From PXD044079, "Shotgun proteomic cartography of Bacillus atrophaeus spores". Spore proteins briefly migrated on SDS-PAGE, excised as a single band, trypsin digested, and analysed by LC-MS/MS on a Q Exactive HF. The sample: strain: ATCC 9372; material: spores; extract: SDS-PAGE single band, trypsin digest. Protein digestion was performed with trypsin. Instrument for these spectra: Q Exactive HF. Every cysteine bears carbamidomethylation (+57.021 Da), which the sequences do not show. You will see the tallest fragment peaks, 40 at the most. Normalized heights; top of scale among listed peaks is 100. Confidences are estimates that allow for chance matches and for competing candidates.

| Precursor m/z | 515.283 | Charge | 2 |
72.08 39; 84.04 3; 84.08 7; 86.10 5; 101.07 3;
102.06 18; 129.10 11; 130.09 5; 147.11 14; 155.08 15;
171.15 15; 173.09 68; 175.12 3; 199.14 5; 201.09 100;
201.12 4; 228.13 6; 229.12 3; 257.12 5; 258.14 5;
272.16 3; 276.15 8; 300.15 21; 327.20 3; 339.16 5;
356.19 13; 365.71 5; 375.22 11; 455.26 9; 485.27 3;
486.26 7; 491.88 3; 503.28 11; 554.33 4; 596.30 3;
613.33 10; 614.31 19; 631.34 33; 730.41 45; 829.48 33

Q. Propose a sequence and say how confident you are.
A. AEVVQQVEK
Certainty: 99%
Also possible: n/a

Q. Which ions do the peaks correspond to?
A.
- 72.08: Imm-V
- 84.04: Imm-E-H2O
- 84.08: Imm-K-NH3
- 101.07: Imm-Q
- 102.06: Imm-E
- 129.10: y1-H2O
- 130.09: y1-NH3
- 147.11: y1
- 171.15: int(VV-CO)
- 173.09: a2
- 199.14: int(VV)
- 201.09: b2
- 201.12: int(EV-CO)
- 228.13: int(VQ)
- 229.12: int(EV)
- 257.12: int(QQ)
- 258.14: y2-H2O
- 272.16: a3
- 276.15: y2
- 300.15: b3
- 327.20: int(VVQ)
- 356.19: int(VQQ)
- 365.71: y6++
- 375.22: y3
- 455.26: int(VVQQ)
- 485.27: y4-H2O
- 486.26: y4-NH3
- 503.28: y4
- 613.33: y5-H2O
- 614.31: y5-NH3
- 631.34: y5
- 730.41: y6
- 829.48: y7

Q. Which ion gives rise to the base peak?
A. The ion at m/z 201.09 is b2, corresponding to the first 2 residues (AE), charge 1+.